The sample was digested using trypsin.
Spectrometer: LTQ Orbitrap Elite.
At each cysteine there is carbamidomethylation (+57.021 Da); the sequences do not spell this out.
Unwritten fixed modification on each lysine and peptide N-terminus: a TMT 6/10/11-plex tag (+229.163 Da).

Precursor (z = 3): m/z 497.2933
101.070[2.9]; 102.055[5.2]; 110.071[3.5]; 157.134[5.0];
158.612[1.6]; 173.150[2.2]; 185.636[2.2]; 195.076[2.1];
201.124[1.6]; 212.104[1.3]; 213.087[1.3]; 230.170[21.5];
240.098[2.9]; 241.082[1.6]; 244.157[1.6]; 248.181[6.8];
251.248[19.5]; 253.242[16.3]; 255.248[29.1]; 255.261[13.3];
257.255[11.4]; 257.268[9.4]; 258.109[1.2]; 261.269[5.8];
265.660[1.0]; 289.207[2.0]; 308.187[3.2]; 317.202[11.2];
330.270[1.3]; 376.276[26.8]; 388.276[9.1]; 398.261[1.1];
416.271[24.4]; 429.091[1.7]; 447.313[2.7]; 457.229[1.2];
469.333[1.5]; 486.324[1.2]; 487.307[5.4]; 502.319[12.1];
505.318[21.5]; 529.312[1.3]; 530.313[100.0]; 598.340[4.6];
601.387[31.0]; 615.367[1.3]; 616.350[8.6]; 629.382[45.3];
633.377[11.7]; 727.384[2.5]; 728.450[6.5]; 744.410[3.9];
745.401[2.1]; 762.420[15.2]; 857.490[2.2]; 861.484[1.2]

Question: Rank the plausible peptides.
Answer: SVNVVEQEK (very strong)

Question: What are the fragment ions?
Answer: y1 at 376.276 | y2 at 505.318 | y3 at 633.377 | y4 at 762.420 | y5 at 861.484 | b1 at 317.202 | b2 at 416.271 | b3 at 530.313 | b4 at 629.382 | b5 at 728.450 | b6 at 857.490 | y2-H2O at 487.307 | y2-H2O 2+ at 244.157 | y3-H2O at 615.367 | y3-NH3 at 616.350 | y3-H2O 2+ at 308.187 | y4-H2O at 744.410 | b2-H2O at 398.261 | a1 at 289.207 | a2 at 388.276 | a3 at 502.319 | a4 at 601.387 | int(EQ-H2O) at 240.098 | int(EQ) at 258.109 | imm. Q at 101.070 | imm. E at 102.055 | cleaved tag at 230.170

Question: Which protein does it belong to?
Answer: phosphopyruvate hydratase (A0A3Q2CIT6), residues 81 to 89 (not unique: other genes encoding it, 2).

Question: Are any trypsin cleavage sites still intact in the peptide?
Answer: Zero missed sites.

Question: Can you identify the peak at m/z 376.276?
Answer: m/z 376.276 is labelled y1, which refers to the last residue (K), charge 1+.

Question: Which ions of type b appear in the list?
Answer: b1, b2, b3, b4, b5 and b6.